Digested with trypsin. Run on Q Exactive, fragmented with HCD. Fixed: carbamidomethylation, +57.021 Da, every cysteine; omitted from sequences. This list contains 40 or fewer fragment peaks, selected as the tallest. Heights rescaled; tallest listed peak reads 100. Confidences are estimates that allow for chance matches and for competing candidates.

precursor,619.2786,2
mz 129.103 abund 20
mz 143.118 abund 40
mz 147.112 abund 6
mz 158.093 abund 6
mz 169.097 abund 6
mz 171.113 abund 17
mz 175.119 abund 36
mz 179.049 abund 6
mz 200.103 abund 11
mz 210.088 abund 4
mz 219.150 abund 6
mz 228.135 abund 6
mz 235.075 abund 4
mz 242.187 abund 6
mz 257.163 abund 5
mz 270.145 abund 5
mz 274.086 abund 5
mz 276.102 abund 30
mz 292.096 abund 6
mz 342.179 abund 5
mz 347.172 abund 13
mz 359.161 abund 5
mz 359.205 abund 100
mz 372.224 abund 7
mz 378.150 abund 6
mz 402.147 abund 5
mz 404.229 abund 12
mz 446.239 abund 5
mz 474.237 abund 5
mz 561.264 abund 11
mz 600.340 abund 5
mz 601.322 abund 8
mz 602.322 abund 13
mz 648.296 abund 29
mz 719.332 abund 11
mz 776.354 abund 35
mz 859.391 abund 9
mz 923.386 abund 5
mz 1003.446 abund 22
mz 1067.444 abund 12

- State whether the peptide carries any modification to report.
  Yes, the following: oxidation on M5.

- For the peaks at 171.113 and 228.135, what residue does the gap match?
  They sit 57.022 apart, and that matches glycine (G) (residue mass 57.021).

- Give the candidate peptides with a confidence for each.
  AVGSM[+15.9949]GASSDPSR
Estimated confidence: high
Not ruled out: none

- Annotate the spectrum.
  175.119 (y1 +R), 359.205 (y3 +PS), 561.264 (y5 +SD), 648.296 (y6 +S), 719.332 (y7 +A), 776.354 (y8 +G), 923.386 (y9 +M[+15.9949]), 1067.444 (y11 +GS), 171.113 (b2 +AV), 228.135 (b3 +G), 158.093 (y1-NH3), 342.179 (y3-NH3), 859.391 (y9-CH4SO), 1003.446 (y11-CH4SO), 143.118 (a2), 235.075 (internal SM[+15.9949]), 274.086 (internal GSM[+15.9949]-H2O), 276.102 (internal M[+15.9949]GA), 292.096 (internal GSM[+15.9949])

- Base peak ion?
  The ion at m/z 359.205 is y3, corresponding to the last 3 residues (PSR), charge 1+.

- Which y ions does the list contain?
  y1, y3, y5, y6, y7, y8, y9 and y11.

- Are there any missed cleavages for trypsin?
  No site was missed.